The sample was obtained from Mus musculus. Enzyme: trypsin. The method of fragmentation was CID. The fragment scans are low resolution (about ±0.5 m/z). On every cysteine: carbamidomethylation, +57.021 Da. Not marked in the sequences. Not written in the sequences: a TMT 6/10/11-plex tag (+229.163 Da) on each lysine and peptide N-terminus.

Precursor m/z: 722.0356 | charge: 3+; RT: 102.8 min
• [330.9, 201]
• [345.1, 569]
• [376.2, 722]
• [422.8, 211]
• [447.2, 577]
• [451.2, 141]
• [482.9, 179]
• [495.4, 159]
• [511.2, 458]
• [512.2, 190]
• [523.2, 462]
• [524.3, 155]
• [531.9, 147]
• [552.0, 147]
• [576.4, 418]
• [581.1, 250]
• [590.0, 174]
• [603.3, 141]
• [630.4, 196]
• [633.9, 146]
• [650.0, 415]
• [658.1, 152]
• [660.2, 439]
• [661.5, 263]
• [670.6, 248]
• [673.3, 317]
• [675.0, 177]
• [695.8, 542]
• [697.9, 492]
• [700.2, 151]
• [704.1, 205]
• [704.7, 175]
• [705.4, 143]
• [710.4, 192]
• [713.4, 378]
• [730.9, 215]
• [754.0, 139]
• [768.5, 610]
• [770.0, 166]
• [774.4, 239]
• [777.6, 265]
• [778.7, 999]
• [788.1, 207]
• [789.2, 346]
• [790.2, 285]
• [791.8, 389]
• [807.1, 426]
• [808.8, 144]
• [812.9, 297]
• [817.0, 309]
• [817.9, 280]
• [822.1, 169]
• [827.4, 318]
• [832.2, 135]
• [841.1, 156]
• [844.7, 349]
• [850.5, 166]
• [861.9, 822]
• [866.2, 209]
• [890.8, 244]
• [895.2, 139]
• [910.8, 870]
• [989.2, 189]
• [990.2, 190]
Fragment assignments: 376.2 -> y1 +K; 523.2 -> y2 +F; 660.2 -> y3 +H; 789.2 -> y4 +E; 552.0 -> y7^2 +ITV; 650.0 -> y9^2 +PV; 778.7 -> y11^2 +PC; 861.9 -> y12^2 +S(+79.97); 910.8 -> y13^2 +P; 345.1 -> b1 +D; 866.2 -> b5; 531.9 -> b7^2 +PV; 511.2 -> b3-98; 482.9 -> b7-98^2; 590.0 -> b9-98^2; 581.1 -> a3; 512.2 -> b3-98 isotope; 524.3 -> y2 isotope
Leading candidate: DPS(+79.97)PCPVITVEHFK (confident, 99%)
Calculated monoisotopic mass: 2163.0841 Da
Mass error: +0.4 ppm
Cleavages seen: 9 of 13
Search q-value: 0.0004
Protein: AP2 associated kinase 1 (Aak1, A0A571BEI2)
Protein positions: 141-154
Protein's organism: Mus musculus